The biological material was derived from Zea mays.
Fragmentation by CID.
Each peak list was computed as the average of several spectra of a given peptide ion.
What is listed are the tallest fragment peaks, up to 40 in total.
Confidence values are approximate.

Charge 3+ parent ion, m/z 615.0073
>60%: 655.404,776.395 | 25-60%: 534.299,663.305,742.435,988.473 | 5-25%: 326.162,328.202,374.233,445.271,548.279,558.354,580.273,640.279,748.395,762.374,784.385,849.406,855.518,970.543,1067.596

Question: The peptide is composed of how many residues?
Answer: The peptide has 18 residues.

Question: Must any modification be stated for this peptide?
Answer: None.

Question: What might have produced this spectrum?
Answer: SNALHGPVPDLSPLANLK [0.99]

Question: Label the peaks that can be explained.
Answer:
  326.162 int(PDL)
  328.202 y6²⁺
  374.233 y3
  445.271 y4
  534.299 y10²⁺
  558.354 y5
  580.273 b6
  655.404 y6
  742.435 y7
  748.395 a8
  776.395 b8
  855.518 y8
  970.543 y9
  988.473 b10
  1067.596 y10

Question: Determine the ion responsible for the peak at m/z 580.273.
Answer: m/z 580.273 is assigned as b6, that is, the first 6 residues (SNALHG), charge 1+.